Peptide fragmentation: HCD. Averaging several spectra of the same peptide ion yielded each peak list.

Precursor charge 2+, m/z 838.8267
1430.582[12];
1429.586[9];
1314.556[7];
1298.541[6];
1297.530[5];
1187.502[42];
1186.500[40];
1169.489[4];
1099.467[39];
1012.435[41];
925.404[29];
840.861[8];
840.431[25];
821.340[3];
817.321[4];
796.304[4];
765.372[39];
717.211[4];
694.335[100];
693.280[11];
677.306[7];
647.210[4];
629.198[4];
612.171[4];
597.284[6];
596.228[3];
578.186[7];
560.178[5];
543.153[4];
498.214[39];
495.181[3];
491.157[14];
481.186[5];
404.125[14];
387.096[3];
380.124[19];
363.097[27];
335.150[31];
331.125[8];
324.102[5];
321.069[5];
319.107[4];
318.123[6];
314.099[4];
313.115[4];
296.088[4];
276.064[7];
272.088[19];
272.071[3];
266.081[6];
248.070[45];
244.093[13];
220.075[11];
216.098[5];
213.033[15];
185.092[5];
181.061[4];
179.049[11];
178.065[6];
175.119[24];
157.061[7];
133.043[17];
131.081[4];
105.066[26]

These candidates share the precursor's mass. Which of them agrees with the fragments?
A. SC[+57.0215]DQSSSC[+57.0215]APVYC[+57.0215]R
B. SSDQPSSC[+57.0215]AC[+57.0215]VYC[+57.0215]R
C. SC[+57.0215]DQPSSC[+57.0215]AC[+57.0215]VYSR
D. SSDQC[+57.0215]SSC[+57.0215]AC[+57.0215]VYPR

Result: A, SC[+57.0215]DQSSSC[+57.0215]APVYC[+57.0215]R.

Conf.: high
Peak labels: Imm-C(cam) at 133.04, y1 at 175.12, QS internal at 216.10, a2 at 220.08, DQ internal at 244.09, b2 at 248.07, C[+57.0215]D internal at 276.06, DQS-H2O internal at 313.12, y2-NH3 at 318.12, SC[+57.0215]A internal at 319.11, YC[+57.0215] internal at 324.10, DQS internal at 331.13, y2 at 335.15, b3 at 363.10, C[+57.0215]DQ internal at 404.13, y3-NH3 at 481.19, b4 at 491.16, y3 at 498.21, b5-H2O at 560.18, b5 at 578.19, y4 at 597.28, b6-H2O at 647.21, y5-NH3 at 677.31, y5 at 694.34, y6 at 765.37, y7 at 925.40, y8 at 1012.44, y9 at 1099.47, y10 at 1186.50, y10 M+1 at 1187.50, y11-NH3 at 1297.53, y11-NH3 M+1 at 1298.54, y11 at 1314.56, y12 at 1429.59, y12 M+1 at 1430.58